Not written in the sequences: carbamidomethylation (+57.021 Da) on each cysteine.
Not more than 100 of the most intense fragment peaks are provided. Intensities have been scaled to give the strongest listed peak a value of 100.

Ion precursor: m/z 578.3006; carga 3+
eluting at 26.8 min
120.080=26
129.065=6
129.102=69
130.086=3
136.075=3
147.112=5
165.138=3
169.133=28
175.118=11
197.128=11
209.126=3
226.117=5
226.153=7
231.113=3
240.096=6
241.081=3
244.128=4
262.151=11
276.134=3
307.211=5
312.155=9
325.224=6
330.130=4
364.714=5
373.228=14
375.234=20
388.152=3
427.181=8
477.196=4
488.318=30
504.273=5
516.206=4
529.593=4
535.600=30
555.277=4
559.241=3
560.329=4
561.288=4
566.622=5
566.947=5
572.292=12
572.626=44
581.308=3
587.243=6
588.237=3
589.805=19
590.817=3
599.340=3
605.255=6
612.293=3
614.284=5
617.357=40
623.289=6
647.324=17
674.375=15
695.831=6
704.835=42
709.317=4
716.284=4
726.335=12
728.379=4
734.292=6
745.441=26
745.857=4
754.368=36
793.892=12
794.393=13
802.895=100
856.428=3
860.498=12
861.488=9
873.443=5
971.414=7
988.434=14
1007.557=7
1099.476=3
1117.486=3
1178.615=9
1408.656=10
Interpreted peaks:
- imm. F, 120.080
- internal PV-CO, 169.133
- y1+, 175.118
- internal PV, 197.128
- b2-NH3+, 209.126
- b2+, 226.153
- internal DK, 244.128
- y2+, 262.151
- b3-H2O+, 307.211
- internal PVD, 312.155
- b3+, 325.224
- internal VDD, 330.130
- y6-NH3++, 364.714
- y6++, 373.228
- y3+, 375.234
- internal PVDD, 427.181
- y4+, 488.318
- y8++, 504.273
- y14+++, 535.600
- b5+, 555.277
- y9++, 561.288
- p-H2O+++, 572.292
- p-NH3+++, 572.626
- y10-NH3++, 581.308
- y10++, 589.805
- y5-H2O+, 599.340
- b6+, 612.293
- b11-H2O++, 614.284
- y5+, 617.357
- b11++, 623.289
- y11++, 647.324
- y12-H2O++, 695.831
- y12++, 704.835
- b7-NH3+, 709.317
- b7+, 726.335
- y6+, 745.441
- y13-NH3++, 745.857
- y13++, 754.368
- y14-H2O++, 793.892
- y14-NH3++, 794.393
- y14++, 802.895
- y7+, 860.498
- b9-NH3+, 971.414
- b9+, 988.434
- y8+, 1007.557
- y10+, 1178.615
- y12+, 1408.656
Candidate peptides:
1) KPVDDGNFDKEIISR [firm]
PTMs: none; Mass error: +0.5 ppm; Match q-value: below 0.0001; Protein match: 26S proteasome non-ATPase regulatory subunit 6 (rpn-7, Q20585); Species: Caenorhabditis elegans; Neutral mass: 1731.880 Da; Stretches of unproven order: none

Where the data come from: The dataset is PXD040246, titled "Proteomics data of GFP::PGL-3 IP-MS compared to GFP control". Species: Caenorhabditis elegans. Sample details: material: embryos; treatment: heat stress (26 °C); extract: GFP-Trap immunoprecipitation. Protein digestion was performed with trypsin. Instrument: Orbitrap Exploris 480 (fragmentation by HCD).